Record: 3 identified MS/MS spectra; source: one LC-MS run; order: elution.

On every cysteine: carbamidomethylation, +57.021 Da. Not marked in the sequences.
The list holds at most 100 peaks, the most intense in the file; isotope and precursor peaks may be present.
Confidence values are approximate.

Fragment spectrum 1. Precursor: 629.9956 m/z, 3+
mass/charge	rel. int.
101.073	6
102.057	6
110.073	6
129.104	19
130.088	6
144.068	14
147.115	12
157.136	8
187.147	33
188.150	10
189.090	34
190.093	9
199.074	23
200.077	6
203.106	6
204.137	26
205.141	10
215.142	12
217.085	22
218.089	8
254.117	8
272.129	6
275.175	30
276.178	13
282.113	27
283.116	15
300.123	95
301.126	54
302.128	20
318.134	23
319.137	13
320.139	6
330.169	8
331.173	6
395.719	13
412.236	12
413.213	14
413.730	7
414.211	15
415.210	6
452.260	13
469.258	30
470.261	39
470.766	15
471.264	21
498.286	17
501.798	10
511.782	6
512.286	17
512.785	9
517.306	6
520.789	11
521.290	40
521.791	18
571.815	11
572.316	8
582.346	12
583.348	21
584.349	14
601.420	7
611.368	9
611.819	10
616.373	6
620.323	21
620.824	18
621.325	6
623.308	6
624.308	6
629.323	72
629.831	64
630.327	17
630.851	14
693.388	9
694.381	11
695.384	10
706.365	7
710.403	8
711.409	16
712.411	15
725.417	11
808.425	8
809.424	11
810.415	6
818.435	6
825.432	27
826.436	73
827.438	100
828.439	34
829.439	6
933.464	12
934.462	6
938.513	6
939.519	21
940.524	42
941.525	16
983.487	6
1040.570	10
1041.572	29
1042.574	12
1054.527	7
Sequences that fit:
1. RVNQLNTEDSDVELQK [90%]
Error: +16.7 ppm; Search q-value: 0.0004
Fragment matches: 147.115 (y1) | 275.175 (y2) | 517.306 (y4) | 616.373 (y5) | 818.435 (y7) | 933.464 (y8) | 498.286 (b4) | 611.368 (b5) | 725.417 (b6) | 413.730 (b7++) | 129.104 (y1-H2O) | 130.088 (y1-NH3) | 809.424 (b7-NH3) | 469.258 (b8-H2O++) | 101.073 (imm(Q)) | 102.057 (imm(E)) | 276.178 (y2 M+1) | 934.462 (y8 M+1)

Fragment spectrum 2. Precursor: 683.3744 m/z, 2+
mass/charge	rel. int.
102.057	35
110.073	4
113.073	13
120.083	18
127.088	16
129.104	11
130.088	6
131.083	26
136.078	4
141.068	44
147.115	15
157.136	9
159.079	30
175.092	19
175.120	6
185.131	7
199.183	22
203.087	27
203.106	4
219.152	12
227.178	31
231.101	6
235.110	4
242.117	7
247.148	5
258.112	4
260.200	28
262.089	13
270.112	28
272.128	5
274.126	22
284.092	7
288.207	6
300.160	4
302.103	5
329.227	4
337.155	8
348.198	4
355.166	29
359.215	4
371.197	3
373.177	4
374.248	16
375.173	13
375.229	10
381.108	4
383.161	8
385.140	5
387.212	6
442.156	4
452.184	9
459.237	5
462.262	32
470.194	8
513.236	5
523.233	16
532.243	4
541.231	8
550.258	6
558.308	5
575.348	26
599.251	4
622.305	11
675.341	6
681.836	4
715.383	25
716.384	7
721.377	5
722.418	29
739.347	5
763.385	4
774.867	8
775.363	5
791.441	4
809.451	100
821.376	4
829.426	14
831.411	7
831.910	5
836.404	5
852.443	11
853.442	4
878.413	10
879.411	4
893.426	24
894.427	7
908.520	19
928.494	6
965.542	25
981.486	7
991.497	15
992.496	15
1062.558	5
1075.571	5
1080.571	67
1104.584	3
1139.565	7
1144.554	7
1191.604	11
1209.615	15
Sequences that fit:
1. LLFVGDVVGSM(ox)GR [90%]
Error: +16.1 ppm; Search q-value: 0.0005
Fragment matches: 175.120 (y1) | 523.233 (y5) | 622.305 (y6) | 721.377 (y7) | 836.404 (y8) | 893.426 (y9) | 1139.565 (y11) | 227.178 (b2) | 374.248 (b3) | 459.237 (y5-CH4SO) | 558.308 (y6-CH4SO) | 829.426 (y9-CH4SO) | 928.494 (y10-CH4SO) | 1075.571 (y11-CH4SO) | 199.183 (a2) | 120.083 (imm(F)) | 894.427 (y9 M+1)

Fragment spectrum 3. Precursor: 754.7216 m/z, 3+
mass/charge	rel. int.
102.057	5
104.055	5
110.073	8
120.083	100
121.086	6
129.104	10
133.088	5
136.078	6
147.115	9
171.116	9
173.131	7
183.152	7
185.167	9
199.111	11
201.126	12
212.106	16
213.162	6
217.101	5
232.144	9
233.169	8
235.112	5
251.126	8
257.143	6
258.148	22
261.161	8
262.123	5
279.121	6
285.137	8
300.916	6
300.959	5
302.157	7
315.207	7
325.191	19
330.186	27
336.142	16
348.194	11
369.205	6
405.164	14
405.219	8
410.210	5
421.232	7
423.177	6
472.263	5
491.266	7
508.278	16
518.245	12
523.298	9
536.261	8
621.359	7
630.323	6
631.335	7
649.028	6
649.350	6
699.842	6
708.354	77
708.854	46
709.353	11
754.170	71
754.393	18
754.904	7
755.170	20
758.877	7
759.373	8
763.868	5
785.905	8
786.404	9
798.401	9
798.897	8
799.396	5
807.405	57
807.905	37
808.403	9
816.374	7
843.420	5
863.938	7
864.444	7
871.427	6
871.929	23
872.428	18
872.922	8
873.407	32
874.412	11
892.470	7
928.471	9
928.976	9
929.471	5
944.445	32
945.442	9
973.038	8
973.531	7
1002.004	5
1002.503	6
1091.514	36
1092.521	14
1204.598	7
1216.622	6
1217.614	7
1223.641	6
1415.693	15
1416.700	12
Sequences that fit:
1. LSFMGLPTPNIFAGGENFHGR [99%]
Error: +16.7 ppm; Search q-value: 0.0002
Fragment matches: 232.144 (y2) | 369.205 (y3) | 630.323 (y5) | 759.373 (y6) | 816.374 (y7) | 873.407 (y8) | 944.445 (y9) | 1091.514 (y10) | 1204.598 (y11) | 1415.693 (y13) | 708.354 (y13++) | 758.877 (y14++) | 807.405 (y15++) | 863.938 (y16++) | 892.470 (y17++) | 201.126 (b2) | 348.194 (b3) | 536.261 (b5) | 649.350 (b6) | 699.842 (y13-NH3++) | 798.401 (y15-H2O++) | 330.186 (b3-H2O) | 518.245 (b5-H2O) | 631.335 (b6-H2O) | 173.131 (a2) | 171.116 (int(GL)) | 199.111 (int(PT)) | 212.106 (int(PN)) | 217.101 (int(SF-H2O)) | 233.169 (int(IF-CO)) | 235.112 (int(SF)) | 251.126 (int(FM-CO)) | 257.143 (int(FH-CO)) | 261.161 (int(IF)) | 262.123 (int(NF)) | 279.121 (int(FM)) | 285.137 (int(FH)) | 302.157 (int(MGL)) | 325.191 (int(PNI)) | 336.142 (int(FMG)) | 410.210 (int(PTPN)) | 423.177 (int(SFMG)) | 472.263 (int(PNIF)) | 102.057 (imm(E)) | 104.055 (imm(M)) | 110.073 (imm(H)) | 120.083 (imm(F)) | 121.086 (imm(F) M+1) | 708.854 (y13++ M+1) | 709.353 (y13++ M+2) | 798.897 (y15-H2O++ M+1) | 799.396 (y15-H2O++ M+2) | 807.905 (y15++ M+1) | 808.403 (y15++ M+2) | 864.444 (y16++ M+1) | 874.412 (y8 M+1) | 945.442 (y9 M+1) | 1092.521 (y10 M+1) | 1416.700 (y13 M+1)

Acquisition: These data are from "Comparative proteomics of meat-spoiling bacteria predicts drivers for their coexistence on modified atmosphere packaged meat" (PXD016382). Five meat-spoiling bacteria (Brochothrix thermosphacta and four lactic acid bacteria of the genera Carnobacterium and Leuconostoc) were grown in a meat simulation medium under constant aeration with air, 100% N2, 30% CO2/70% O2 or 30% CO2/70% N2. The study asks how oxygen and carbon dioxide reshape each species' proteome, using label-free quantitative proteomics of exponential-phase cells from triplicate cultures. Conditions of this sample: material: bacterial cells; medium: meat simulation medium; time: exponential growth phase. The digesting enzyme was trypsin. Note that the data were acquired on Q Exactive HF-X with HCD fragmentation.